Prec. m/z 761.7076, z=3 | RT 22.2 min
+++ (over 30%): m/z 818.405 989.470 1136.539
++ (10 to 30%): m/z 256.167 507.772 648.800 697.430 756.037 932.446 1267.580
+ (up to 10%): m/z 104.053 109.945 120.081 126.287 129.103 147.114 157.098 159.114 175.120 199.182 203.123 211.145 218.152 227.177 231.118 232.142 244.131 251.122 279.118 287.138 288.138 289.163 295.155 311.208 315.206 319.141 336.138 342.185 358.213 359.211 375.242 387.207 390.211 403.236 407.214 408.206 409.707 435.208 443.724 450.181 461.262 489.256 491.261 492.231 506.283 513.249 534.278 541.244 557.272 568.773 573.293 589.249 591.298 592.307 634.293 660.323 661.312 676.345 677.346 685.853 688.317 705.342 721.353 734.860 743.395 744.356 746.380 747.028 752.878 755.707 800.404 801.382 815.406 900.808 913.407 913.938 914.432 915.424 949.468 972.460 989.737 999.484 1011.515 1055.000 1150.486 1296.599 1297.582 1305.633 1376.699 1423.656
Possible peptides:
1. TGGAVATAFDQIDKAPEERER, carrying a sodium ion in place of a proton (+21.982 Da) at an undetermined site | low
Neutral mass: 2282.101 Da
Fragment matches: 120.081 [imm(F)], 175.120 [y1], 244.131 [ATA internal], 287.138 [b4], 295.155 [y4++], 408.206 [y6++], 435.208 [y7-NH3++], 443.724 [y7++], 507.772 [y8++], 677.346 [y11-NH3++], 685.853 [y11++], 734.860 [b15++], 755.707 [p-H2O+++], 756.037 [p-NH3+++], 815.406 [y6], 913.407 [b10], 913.938 [y15++], 914.432 [y15++ isotope], 949.468 [y16++], 1055.000 [b20++], 1136.539 [b12-H2O]

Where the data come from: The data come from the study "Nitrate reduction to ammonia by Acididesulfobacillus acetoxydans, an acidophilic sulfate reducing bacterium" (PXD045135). The specimen is from Acididesulfobacillus acetoxydans. Sample details: strain: DSM 29876; material: cells; medium: anoxic basal medium with glycerol and yeast extract; time: mid-exponential phase; treatment: sulfate as electron acceptor (20 mM sulfate). Peptides were generated by digestion with trypsin. Recorded with HCD fragmentation (instrument: Orbitrap Exploris 480).